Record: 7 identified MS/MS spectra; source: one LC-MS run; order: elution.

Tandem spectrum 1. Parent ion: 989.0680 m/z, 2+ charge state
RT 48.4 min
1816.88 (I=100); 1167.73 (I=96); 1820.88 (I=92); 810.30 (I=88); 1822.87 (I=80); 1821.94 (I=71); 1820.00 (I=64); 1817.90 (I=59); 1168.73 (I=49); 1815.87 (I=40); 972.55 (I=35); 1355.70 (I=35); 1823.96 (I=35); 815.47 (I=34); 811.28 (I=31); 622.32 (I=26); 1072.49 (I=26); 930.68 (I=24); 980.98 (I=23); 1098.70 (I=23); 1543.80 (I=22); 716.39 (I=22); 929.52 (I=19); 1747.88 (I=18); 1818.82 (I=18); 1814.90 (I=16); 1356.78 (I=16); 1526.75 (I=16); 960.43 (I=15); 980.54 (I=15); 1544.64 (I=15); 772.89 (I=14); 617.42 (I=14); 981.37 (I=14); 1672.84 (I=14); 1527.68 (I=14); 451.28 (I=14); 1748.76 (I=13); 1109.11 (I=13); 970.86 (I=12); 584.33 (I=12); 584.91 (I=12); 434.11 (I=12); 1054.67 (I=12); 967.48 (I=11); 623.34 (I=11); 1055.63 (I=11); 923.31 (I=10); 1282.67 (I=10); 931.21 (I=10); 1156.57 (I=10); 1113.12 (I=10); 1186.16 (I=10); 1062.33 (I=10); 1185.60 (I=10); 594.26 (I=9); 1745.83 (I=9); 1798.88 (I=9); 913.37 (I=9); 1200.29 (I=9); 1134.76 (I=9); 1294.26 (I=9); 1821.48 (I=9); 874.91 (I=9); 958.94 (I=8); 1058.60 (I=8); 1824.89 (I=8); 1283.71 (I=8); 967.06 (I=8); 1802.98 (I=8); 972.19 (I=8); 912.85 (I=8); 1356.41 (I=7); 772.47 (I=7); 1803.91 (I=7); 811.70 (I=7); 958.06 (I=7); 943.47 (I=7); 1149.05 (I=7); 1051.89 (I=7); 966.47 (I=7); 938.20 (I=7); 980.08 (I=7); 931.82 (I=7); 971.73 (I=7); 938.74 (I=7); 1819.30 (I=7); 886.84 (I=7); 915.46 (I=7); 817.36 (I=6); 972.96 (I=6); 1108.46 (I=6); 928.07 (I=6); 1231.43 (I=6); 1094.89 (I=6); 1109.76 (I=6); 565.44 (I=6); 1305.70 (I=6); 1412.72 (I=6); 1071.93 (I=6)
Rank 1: (+304.21)-EC(+57.02)TDLK(+304.21)GNK(+304.21)
Reliability: 99%
Monoisotopic mass: 1976.1182 Da
Precursor mass error: +1.6 ppm
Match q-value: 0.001
Peak assignments: 434.11 b1, 451.28 y1, 565.44 y2, 584.33 y5++, 594.26 b2, 622.32 y3, 623.34 y3 isotope, 772.89 y8++, 810.30 b4, 811.28 b4 isotope, 923.31 b5, 980.08 precursor-H2O++, 1054.67 y4, 1167.73 y5, 1168.73 y5 isotope, 1282.67 y6, 1283.71 y6 isotope, 1355.70 b6, 1412.72 b7, 1526.75 b8, 1527.68 b8 isotope, 1543.80 y8, 1544.64 y8 isotope

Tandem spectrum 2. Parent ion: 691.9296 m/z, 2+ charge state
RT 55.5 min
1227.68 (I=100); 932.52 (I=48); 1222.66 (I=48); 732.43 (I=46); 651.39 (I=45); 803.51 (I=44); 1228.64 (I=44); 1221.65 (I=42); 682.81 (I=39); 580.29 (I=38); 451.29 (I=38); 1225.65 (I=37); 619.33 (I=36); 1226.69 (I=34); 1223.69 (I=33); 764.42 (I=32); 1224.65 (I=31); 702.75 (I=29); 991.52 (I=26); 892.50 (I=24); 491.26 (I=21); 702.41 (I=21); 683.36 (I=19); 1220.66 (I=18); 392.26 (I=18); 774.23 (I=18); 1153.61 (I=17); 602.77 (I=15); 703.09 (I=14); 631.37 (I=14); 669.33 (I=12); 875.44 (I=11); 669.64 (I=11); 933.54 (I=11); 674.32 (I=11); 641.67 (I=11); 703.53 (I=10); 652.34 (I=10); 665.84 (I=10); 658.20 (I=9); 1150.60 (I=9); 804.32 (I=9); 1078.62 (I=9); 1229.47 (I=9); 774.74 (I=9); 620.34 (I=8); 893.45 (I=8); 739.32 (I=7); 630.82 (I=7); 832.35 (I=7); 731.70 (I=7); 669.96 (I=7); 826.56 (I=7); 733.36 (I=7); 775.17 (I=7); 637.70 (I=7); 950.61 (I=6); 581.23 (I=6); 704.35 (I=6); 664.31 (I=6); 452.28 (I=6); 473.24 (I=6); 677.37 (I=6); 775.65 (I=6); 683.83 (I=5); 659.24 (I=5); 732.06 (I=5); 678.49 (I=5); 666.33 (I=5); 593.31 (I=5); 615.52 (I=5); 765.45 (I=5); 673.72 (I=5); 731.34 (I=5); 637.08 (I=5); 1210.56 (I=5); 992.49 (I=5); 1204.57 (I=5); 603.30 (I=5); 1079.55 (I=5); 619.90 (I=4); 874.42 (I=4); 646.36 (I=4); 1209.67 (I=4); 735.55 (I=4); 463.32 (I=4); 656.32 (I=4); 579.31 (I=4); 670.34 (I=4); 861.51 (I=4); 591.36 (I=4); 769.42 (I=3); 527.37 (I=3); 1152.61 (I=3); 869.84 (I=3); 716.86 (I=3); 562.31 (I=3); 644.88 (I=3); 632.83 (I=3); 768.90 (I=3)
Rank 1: (+304.21)-SVQLAEK(+304.21)
Reliability: 99%
Monoisotopic mass: 1381.8426 Da
Precursor mass error: +1.5 ppm
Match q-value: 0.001
Peak assignments: 392.26 b1, 451.29 y1, 452.28 y1 isotope, 463.32 a2, 473.24 b2-H2O, 491.26 b2, 562.31 y2-H2O, 580.29 y2, 581.23 y2 isotope, 591.36 a3, 619.33 b3, 651.39 y3, 652.34 y3 isotope, 682.81 precursor-H2O++, 732.43 b4, 733.36 b4 isotope, 764.42 y4, 765.45 y4 isotope, 803.51 b5, 804.32 b5 isotope, 874.42 y5-H2O, 875.44 y5-NH3, 892.50 y5, 893.45 y5 isotope, 932.52 b6, 933.54 b6 isotope, 991.52 y6, 992.49 y6 isotope

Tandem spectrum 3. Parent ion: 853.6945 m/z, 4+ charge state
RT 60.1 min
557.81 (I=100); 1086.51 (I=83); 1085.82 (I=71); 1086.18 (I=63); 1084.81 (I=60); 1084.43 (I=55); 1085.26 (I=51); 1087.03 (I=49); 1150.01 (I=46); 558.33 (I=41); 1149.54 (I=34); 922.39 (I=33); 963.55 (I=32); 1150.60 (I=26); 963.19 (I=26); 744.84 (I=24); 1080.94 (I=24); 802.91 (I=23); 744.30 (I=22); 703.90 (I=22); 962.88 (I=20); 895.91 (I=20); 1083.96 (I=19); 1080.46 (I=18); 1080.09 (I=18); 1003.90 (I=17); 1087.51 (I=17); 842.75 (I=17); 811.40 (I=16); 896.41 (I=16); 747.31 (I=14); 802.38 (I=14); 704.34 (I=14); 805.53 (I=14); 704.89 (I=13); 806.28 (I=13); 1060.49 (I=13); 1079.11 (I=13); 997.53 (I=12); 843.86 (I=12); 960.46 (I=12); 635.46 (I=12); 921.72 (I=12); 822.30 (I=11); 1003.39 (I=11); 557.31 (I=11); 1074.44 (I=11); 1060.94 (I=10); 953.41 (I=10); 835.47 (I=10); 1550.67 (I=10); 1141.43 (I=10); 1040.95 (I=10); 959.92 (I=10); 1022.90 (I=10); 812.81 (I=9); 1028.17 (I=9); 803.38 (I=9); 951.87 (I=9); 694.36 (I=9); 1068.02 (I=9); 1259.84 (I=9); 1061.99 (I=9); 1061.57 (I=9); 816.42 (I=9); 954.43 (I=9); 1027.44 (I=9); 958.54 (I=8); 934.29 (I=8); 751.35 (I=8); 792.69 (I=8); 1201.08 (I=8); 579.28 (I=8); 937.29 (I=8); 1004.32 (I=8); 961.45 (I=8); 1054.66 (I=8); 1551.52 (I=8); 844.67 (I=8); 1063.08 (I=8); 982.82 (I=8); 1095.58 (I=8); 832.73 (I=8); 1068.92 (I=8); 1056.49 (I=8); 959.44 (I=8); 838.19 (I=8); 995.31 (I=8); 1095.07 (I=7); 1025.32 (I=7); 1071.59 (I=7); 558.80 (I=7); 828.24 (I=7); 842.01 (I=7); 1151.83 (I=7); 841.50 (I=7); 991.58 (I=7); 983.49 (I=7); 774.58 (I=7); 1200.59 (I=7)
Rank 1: (+304.21)-YK(+304.21)VDYESQSTDTQNFSSESK(+304.21)R
Reliability: 99%
Monoisotopic mass: 3410.7412 Da
Precursor mass error: +2.3 ppm
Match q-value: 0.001
Peak assignments: 557.81 b4++, 694.36 y3, 703.90 b6++, 744.84 y10++, 811.40 b8++, 838.19 y19+++, 895.91 y13++, 960.46 y14++, 963.19 b11++, 997.53 y6, 1003.39 y15++, 1068.02 y16++, 1150.01 y17++

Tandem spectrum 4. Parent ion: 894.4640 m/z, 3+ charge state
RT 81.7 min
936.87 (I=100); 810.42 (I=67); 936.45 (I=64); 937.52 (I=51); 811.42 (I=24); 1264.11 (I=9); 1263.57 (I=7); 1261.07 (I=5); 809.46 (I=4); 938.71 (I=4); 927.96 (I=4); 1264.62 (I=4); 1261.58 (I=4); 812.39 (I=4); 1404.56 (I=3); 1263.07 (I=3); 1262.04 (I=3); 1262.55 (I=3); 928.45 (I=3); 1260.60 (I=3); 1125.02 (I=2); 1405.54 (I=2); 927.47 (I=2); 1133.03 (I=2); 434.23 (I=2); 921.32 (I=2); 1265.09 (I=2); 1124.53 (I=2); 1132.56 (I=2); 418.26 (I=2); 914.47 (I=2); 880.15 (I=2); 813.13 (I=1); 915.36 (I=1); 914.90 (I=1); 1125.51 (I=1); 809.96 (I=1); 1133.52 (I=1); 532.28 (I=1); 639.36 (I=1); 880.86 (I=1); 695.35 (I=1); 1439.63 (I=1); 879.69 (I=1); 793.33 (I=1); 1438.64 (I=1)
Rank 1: (+304.21)-LNYDPTIRPIC(+57.02)LPC(+57.02)TEGTTR
Reliability: 90%
Monoisotopic mass: 2680.3637 Da
Precursor mass error: +2.4 ppm
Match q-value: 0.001
Peak assignments: 810.42 b4, 811.42 b4 isotope, 927.47 y16-H2O++, 936.87 y16++, 1125.02 b16++, 1133.03 y19++, 1260.60 b8-NH3, 1404.56 y12, 1405.54 y12 isotope

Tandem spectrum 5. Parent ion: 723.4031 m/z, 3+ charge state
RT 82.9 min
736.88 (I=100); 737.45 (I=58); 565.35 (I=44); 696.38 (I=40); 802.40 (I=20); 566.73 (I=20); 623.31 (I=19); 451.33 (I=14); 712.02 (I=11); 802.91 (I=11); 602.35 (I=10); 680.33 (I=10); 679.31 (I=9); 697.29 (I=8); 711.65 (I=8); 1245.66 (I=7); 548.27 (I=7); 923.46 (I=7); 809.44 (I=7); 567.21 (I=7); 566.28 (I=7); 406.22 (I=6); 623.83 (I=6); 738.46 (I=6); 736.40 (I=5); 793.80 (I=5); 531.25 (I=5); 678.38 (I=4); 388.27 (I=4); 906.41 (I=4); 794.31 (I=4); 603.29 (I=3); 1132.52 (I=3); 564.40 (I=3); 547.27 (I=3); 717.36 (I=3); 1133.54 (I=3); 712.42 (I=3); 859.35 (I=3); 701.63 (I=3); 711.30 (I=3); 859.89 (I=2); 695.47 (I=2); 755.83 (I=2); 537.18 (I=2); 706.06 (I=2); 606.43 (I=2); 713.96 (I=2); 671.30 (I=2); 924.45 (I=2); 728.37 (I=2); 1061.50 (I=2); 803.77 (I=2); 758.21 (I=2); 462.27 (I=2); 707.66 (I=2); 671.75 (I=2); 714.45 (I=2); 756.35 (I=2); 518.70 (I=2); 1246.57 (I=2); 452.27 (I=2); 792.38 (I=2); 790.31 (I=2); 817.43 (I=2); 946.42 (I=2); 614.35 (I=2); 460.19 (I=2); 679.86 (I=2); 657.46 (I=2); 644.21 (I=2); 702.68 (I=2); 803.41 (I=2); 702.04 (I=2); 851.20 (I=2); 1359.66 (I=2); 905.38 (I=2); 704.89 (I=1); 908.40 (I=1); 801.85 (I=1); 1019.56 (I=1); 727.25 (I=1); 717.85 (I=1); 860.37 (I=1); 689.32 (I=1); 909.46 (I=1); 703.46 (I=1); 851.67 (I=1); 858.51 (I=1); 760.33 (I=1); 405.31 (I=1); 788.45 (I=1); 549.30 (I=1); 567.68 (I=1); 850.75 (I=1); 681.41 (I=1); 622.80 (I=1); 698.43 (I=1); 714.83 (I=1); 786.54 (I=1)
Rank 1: (+304.21)-TPVSQEDALNLMNK(+304.21)
Reliability: 99%
Monoisotopic mass: 2167.1804 Da
Precursor mass error: +3.3 ppm
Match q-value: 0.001
Peak assignments: 406.22 b1, 451.33 y1, 452.27 y1 isotope, 462.27 y5++, 531.25 b7++, 548.27 y2-NH3, 549.30 y2-NH3 isotope, 565.35 y2, 566.28 y2 isotope, 566.73 b8++, 602.35 b3, 603.29 b3 isotope, 623.31 b9++, 678.38 y3-H2O, 679.31 y3-NH3, 680.33 b10++, 696.38 y3, 697.29 y3 isotope, 736.88 b11++, 802.40 b12++, 809.44 y4, 923.46 y5, 924.45 y5 isotope, 1061.50 b7, 1132.52 b8, 1133.54 b8 isotope, 1245.66 b9, 1246.57 b9 isotope

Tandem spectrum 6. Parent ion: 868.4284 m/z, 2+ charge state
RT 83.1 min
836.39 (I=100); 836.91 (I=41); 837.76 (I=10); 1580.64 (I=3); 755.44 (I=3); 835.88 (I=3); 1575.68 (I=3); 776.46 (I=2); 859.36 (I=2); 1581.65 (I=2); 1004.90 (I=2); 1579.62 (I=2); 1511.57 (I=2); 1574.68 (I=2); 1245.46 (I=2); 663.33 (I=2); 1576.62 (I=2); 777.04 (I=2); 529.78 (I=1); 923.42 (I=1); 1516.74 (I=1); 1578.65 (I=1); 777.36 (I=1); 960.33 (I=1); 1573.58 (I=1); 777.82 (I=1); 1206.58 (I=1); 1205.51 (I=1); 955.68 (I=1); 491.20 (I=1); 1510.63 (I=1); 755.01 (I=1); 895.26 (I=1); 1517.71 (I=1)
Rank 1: (+304.21)-GETALFM(+15.99)C(+57.02)SPFR
Reliability: 90%
Monoisotopic mass: 1734.8394 Da
Precursor mass error: +1.6 ppm
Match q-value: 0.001
Peak assignments: 663.33 b4, 776.46 b5, 859.36 precursor-H2O++, 923.42 b6

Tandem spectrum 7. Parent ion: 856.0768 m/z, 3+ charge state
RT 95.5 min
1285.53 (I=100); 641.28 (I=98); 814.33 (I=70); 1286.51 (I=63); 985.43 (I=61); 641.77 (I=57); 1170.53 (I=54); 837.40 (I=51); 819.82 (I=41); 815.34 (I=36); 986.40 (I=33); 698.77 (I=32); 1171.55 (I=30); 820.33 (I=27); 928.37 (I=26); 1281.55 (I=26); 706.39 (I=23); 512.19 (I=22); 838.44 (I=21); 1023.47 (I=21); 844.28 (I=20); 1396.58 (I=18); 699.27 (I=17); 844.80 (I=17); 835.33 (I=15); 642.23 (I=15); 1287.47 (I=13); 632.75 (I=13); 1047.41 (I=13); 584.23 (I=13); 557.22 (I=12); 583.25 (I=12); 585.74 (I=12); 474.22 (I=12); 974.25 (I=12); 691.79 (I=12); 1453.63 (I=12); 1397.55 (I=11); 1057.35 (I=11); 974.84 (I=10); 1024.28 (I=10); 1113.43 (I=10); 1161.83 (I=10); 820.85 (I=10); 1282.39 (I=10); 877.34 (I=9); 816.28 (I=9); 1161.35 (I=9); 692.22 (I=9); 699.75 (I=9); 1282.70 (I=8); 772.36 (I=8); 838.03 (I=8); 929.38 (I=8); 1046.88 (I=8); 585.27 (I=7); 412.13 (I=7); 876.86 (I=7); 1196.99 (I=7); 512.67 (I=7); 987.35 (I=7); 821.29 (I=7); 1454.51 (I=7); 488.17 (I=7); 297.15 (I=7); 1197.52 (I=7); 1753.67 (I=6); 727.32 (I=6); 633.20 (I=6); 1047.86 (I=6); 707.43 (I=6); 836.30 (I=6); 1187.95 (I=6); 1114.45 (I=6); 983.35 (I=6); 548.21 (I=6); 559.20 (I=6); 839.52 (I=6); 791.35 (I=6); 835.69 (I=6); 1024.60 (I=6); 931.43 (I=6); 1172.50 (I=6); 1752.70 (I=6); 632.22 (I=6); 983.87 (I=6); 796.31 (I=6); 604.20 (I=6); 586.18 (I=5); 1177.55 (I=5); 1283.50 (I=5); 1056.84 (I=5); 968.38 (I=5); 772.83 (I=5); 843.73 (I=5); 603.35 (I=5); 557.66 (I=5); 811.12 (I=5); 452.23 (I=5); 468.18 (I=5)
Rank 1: (+304.21)-C(+57.02)IQMWFDPAQGNPNEEVAR
Reliability: 99%
Monoisotopic mass: 2565.2065 Da
Precursor mass error: +0.8 ppm
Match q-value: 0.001
Protein match: Folate receptor alpha (FOLR1, F7BP60)
Location: 209-227
Peak assignments: 474.22 y4, 512.19 b5++, 548.21 y10-H2O++, 557.22 y10++, 584.23 y11-NH3++ or y11-H2O++, 585.74 b6++, 603.35 y5, 632.22 y12-H2O++, 641.28 y12++, 691.79 b8++, 698.77 y13++, 706.39 b3, 707.43 b3 isotope, 727.32 b9++, 772.36 y14++, 791.35 b10++, 796.31 y7-H2O, 814.33 y7, 815.34 y7 isotope, 819.82 b11++, 837.40 b4, 877.34 b12++, 928.37 y8, 929.38 y8 isotope, 968.38 y9-NH3, 985.43 y9, 986.40 y9 isotope, 1023.47 b5, 1024.28 b5 isotope, 1047.41 b15++, 1113.43 y10, 1114.45 y10 isotope, 1161.35 b17++, 1170.53 b6, 1171.55 b6 isotope, 1281.55 y12, 1282.39 y12 isotope, 1285.53 b7, 1286.51 b7 isotope, 1396.58 y13, 1397.55 y13 isotope, 1453.63 b9, 1454.51 b9 isotope, 1752.70 b12, 1753.67 b12 isotope

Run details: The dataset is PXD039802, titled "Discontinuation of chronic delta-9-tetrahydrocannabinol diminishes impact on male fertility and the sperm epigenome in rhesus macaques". The sample material stems from Macaca mulatta. The sample: run type: fraction series; material: seminal fluid; mixed conditions: pre-THC, moderate THC, heavy THC and post-discontinuation samples plus pooled reference. Enzyme: trypsin. MS/MS acquired on Orbitrap Fusion. Fragment m/z values are accurate only to about 0.5.